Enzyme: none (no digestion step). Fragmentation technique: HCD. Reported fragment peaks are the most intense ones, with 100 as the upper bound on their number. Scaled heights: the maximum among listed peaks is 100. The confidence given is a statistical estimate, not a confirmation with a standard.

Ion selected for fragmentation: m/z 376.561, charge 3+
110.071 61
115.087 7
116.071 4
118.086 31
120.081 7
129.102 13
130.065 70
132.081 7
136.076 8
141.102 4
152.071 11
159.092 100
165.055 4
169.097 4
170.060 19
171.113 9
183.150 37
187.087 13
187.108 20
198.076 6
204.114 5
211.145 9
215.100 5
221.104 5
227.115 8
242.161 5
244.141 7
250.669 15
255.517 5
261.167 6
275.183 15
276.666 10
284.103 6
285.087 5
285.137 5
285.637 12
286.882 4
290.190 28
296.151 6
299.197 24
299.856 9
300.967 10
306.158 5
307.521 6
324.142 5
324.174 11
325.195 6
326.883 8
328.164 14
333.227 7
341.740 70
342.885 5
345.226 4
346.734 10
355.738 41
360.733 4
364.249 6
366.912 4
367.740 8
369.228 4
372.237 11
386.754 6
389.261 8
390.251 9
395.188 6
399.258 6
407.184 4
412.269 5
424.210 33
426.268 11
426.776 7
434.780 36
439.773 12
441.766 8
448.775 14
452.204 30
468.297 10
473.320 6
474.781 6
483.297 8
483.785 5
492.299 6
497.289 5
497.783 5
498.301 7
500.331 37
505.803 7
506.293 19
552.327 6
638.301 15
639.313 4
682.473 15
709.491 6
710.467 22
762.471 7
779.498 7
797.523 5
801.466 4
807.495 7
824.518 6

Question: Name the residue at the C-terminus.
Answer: Valine, i.e. V.

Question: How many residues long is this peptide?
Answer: Peptide length = 9 residues.

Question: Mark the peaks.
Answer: 159.092 -> W immonium; 355.738 -> b6²⁺; 500.331 -> b4; 118.086 -> y1; 290.190 -> b5-H2O²⁺; 299.197 -> b5²⁺; 710.467 -> b6; 250.669 -> b4²⁺; 682.473 -> a6; 448.775 -> b7²⁺; 439.773 -> b7-H2O²⁺; 372.237 -> b3; 346.734 -> b6-H2O²⁺; 227.115 -> b2-NH3; 505.803 -> b8²⁺; 244.141 -> b2; 215.100 -> y2-NH3; 497.289 -> b8-NH3²⁺

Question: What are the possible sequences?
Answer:
1. SRKKPIWNV (prob. 0.99)